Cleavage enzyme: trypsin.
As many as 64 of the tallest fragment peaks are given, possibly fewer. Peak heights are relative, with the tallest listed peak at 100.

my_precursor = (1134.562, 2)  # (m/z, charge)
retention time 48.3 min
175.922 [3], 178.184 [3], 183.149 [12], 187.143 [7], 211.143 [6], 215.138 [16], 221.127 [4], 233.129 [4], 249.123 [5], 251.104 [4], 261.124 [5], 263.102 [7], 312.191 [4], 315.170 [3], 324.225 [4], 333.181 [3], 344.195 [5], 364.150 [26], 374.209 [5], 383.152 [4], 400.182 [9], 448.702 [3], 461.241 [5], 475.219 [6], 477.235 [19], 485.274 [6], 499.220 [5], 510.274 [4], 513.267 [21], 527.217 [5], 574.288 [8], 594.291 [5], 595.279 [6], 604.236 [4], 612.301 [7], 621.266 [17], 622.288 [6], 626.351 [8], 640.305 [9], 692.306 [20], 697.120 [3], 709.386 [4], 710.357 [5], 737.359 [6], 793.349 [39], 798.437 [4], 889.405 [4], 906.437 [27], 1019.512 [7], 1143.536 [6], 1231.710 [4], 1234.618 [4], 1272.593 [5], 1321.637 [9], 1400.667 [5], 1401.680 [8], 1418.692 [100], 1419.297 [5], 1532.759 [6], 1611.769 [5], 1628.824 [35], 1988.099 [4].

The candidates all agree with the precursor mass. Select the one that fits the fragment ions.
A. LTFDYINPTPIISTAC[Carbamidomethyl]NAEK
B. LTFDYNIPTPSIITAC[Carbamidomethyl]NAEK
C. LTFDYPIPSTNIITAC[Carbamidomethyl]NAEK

LTFDYPIPSTNIITAC[Carbamidomethyl]NAEK, labeled C. Matched b and y ions stand at 9 for A, 11 for B and 14 for C.

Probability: 99%
Interpreted peaks: internal-PI-28 at 183.149, a2 at 187.143, internal-PI at 211.143, b2 at 215.138, internal-TF-28 at 221.127, internal-YP-28 at 233.129, internal-TF at 249.123, internal-YP at 261.124, internal-FD at 263.102, b3-18 at 344.195, internal-TFD at 364.150, internal-YPI at 374.209, internal-PSTN at 400.182, y4 at 461.241, b4 at 477.235, internal-PSTNI at 513.267, internal-TFDY at 527.217, y5-17 at 604.236, a5 at 612.301, y5 at 621.266, b5-18 at 622.288, internal-PSTNII at 626.351, b5 at 640.305, y6 at 692.306, b6 at 737.359, y7 at 793.349, y8-17 at 889.405, y8 at 906.437, y9 at 1019.512, y11 at 1234.618, y12 at 1321.637, y13-18 at 1400.667, y13-17 at 1401.680, y13 at 1418.692, y15 at 1628.824